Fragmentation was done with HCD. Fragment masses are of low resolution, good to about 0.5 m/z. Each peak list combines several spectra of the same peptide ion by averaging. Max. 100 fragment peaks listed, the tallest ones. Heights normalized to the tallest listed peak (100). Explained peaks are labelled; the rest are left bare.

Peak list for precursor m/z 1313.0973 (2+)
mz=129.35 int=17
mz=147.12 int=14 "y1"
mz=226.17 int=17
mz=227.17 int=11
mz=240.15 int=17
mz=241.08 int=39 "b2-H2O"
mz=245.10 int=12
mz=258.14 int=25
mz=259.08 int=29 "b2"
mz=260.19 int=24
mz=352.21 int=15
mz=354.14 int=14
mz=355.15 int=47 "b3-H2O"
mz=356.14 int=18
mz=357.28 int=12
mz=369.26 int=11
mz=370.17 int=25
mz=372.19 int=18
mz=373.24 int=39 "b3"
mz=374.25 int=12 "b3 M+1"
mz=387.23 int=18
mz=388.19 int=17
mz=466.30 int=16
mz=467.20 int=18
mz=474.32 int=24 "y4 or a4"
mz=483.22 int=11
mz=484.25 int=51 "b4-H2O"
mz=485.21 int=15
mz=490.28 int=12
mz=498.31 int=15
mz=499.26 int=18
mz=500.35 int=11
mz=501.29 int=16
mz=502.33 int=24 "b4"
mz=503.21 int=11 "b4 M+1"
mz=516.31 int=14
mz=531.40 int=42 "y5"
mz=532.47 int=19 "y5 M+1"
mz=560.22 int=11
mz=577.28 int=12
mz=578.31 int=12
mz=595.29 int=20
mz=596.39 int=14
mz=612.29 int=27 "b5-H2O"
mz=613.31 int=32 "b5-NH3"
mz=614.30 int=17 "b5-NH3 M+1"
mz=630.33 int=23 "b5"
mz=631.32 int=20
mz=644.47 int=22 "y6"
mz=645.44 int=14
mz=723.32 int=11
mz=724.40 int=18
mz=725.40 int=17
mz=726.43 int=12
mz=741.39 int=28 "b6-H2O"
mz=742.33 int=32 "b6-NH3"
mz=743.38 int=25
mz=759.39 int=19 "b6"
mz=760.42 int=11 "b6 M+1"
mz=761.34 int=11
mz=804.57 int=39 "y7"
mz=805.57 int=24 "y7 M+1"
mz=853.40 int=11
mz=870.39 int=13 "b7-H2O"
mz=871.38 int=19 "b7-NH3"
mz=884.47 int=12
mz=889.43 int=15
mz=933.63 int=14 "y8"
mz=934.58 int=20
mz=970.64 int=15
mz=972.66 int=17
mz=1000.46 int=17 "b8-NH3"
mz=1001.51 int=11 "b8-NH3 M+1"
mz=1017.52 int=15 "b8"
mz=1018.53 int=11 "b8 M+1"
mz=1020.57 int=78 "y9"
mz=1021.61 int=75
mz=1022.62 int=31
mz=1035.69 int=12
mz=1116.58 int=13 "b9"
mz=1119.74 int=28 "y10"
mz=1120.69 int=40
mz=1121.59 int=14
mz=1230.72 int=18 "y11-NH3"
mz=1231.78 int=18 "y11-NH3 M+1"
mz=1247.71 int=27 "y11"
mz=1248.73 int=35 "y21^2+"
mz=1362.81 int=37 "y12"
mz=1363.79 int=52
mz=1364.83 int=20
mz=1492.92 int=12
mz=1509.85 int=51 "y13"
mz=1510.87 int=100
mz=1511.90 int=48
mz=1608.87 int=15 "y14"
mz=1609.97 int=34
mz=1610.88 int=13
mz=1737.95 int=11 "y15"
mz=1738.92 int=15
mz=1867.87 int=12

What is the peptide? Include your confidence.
{"EENEQEEEVFDQVSEC[Carbamidomethyl]LGTLIK": 0.99}

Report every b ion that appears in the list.
b2, b3, b4, b5, b6, b8 and b9.

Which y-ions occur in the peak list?
y1, y5, y6, y7, y8, y9, y10, y11, y12, y13, y14, y15 and y21.

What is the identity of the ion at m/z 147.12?
What appears at m/z 147.12 is y1, namely the last residue (K), charge 1+.